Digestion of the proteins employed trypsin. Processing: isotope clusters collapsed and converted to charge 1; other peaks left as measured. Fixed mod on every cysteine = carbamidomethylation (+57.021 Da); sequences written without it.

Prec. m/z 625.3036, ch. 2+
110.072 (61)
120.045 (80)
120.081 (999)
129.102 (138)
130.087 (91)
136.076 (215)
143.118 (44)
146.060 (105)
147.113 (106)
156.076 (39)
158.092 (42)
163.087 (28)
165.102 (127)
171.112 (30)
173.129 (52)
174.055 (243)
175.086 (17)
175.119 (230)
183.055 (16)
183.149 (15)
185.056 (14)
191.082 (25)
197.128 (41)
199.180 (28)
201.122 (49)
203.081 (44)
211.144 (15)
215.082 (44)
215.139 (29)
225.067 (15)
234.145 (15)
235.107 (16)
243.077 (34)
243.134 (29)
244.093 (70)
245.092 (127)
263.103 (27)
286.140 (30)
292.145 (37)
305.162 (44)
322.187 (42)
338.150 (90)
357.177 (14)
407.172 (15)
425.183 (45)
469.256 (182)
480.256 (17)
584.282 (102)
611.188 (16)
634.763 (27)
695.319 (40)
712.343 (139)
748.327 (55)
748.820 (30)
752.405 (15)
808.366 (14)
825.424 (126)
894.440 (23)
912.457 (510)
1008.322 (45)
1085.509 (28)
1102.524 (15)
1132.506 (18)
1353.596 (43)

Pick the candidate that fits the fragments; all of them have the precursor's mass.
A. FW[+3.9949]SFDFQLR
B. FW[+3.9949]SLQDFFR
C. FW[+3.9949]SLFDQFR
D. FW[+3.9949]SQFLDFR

B; FW[+3.9949]SLQDFFR.

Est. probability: 90%
What each peak is: 120.081 -> imm. F | 158.092 -> y1-NH3 | 173.129 -> internal SL-CO | 175.119 -> y1 | 201.122 -> internal SL | 235.107 -> internal DF-CO | 244.093 -> internal QD | 263.103 -> internal DF | 305.162 -> y2-NH3 | 322.187 -> y2 | 338.150 -> b2 | 357.177 -> internal LQD | 407.172 -> b3-H2O | 425.183 -> b3 | 469.256 -> y3 | 584.282 -> y4 | 695.319 -> y5-NH3 | 712.343 -> y5 | 825.424 -> y6 | 894.440 -> y7-H2O | 912.457 -> y7 | 1085.509 -> y8-NH3 | 1102.524 -> y8